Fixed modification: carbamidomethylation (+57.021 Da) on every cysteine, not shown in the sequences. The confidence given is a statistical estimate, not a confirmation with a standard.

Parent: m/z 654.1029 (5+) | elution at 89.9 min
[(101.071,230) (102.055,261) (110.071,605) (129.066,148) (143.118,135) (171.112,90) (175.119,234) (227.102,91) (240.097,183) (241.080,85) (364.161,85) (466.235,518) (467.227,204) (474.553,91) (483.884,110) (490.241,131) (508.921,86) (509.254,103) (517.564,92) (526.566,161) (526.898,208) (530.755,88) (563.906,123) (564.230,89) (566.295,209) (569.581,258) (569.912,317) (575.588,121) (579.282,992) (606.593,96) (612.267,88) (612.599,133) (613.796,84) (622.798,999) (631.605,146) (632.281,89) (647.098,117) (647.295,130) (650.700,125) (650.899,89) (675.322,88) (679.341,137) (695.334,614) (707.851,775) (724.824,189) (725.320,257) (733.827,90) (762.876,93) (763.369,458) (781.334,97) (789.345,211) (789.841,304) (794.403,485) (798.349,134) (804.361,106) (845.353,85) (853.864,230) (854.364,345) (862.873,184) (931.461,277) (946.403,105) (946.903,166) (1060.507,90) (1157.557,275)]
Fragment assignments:
y1 +R: 175.119
y3 +YE: 467.227
y4 +V: 566.295
y5 +E: 695.334
y6 +V: 794.403
y7 +H: 931.461
y7^2: 466.235
y8 +E: 1060.507
y8^2: 530.755
y9 +P: 1157.557
y9^2: 579.282
y10^2 +S: 622.798
y11^2 +L: 679.341
y12^2 +G: 707.851
b13^2: 733.827
b14^2 +E: 798.349
b15^2 +E: 862.873
b15^3: 575.588
y10-H2O^2: 613.796
y13-H2O^2: 762.876
y13-NH3^2: 763.369
b2-H2O: 240.097
b2-NH3: 241.080
b4-H2O: 490.241
b6-H2O: 675.322
b7-H2O: 804.361
b11-H2O^2: 632.281
b13-H2O^2: 724.824
b13-NH3^2: 725.320
b14-H2O^2: 789.345
b14-NH3^2: 789.841
b15-H2O^2: 853.864
b15-NH3^2: 854.364
b17-H2O^2: 946.403
b17-NH3^2: 946.903
a1: 102.055
parent-NH3^5: 650.700
int(GL-CO): 143.118
int(GL): 171.112
int(PE): 227.102
int(PEH): 364.161
imm Q: 101.071
imm H: 110.071
parent-NH3^5 isotope: 650.899
Hits:
* Q(deam)QLHGQEQGHHGQEEQGLSPEHVEVYER - 0.75
* QQ(deam)LHGQEQGHHGQEEQGLSPEHVEVYER - 0.15
* QQLHGQ(deam)EQGHHGQEEQGLSPEHVEVYER - 0.05
Same sequence; the site is what is uncertain.

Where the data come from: The sample comes from Homo sapiens. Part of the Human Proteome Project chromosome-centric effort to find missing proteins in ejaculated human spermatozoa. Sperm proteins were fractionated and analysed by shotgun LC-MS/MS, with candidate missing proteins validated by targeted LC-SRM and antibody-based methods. Experimental condition: material: ejaculated spermatozoa. Digested with trypsin. Ions fragmented via HCD.